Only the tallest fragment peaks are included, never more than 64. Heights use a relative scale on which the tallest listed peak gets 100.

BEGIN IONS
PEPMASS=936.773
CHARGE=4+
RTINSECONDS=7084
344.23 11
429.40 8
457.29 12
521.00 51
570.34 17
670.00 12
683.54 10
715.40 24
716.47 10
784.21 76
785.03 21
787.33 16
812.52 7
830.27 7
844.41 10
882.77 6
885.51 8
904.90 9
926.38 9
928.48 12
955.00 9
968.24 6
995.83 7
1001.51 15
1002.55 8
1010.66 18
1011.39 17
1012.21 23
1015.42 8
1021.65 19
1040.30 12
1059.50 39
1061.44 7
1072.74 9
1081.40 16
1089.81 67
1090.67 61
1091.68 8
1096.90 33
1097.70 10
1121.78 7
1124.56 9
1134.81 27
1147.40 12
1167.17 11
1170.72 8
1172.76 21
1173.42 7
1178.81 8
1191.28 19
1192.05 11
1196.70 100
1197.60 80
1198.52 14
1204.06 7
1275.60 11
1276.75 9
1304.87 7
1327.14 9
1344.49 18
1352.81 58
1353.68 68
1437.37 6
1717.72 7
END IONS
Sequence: (+229.16)-NLILK(+229.16)PGGSLDGMDMLQNFLQREPNQK(+229.16), 99%
Calculated monoisotopic mass: 3743.0471 Da; Matched intensity: 41%; Protein match: Neurolysin, mitochondrial (Nln, Q91YP2); Residues whose order the peaks leave open: P6-G7, G8-S9, D14-M15, L16-Q17, F19-R22, P24-K27
Fragment matches:
b11^2+	784.21
y16^2+	1089.81
y22^2+	1352.81
b5^2+	521.00
y25^3+	1096.90
y4	715.40
y23^3+	1021.65
b23^3+	1010.66
b3	570.34
b15^2+	1001.51
y17^2+	1147.40
b2	457.29
b9^2+	670.00
y20^2+	1275.60
b1	344.23
y4 isotope	716.47
b4	683.54
y5	844.41
a2	429.40
b18^2+	1178.81
y18^2+	1204.06
b17^2+	1121.78
y14^2+	995.83
y15^2+	1061.44
b12^2+	812.52

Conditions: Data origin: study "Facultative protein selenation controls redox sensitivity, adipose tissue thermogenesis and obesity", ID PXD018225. The sample analysed here came from Mus musculus. Digestion: trypsin. Acquired on LTQ Orbitrap Velos with CID. Fragment tolerance: 0.5 m/z.